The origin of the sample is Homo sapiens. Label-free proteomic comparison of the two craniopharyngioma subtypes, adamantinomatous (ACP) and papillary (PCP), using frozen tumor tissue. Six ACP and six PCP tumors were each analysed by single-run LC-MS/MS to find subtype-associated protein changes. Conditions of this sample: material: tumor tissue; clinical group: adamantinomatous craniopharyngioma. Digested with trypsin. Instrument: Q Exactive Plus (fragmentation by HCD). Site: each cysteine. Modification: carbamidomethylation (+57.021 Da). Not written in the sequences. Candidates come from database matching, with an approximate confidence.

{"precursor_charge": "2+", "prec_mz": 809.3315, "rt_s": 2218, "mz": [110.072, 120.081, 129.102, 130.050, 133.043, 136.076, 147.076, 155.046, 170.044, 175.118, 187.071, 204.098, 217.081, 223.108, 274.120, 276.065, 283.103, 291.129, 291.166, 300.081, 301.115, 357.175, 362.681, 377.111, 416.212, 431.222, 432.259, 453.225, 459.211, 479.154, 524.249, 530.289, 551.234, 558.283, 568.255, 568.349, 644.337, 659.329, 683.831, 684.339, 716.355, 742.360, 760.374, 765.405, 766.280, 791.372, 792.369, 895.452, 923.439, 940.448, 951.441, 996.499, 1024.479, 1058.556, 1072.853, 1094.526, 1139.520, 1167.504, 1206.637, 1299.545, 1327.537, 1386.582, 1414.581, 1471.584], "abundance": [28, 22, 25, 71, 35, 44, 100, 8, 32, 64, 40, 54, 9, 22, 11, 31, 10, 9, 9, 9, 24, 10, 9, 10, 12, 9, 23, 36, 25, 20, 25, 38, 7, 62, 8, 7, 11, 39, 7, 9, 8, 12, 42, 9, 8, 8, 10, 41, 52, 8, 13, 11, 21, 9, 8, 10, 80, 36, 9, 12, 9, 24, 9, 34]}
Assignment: RGNMVTTYTDCS(+27.99)GQ
Confidence: very likely
Could also be: none found
PTMs: formylation on S12
Molecular formula: C63H100N20O26S2
Monoisotopic mass: 1616.6559 Da
Precursor error: -4.6 ppm
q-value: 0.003
Species: Homo sapiens
Stretches of unproven order: R1-M4
Peak annotations:
130.050  y1-NH3
133.043  imm. C(cam)
136.076  imm. Y
147.076  y1
187.071  y2-NH3
204.098  y2
217.081  internal-TD
276.065  internal-DC
301.115  y3-H2O
377.111  internal-TDC
453.225  b8-H2O++
459.211  b4
479.154  y4
530.289  a5
558.283  b5
659.329  b6
742.360  b7-H2O
760.374  b7
923.439  b8
1024.479  b9
1139.520  b10
1299.545  b11
1386.582  a12
1414.581  b12
1471.584  b13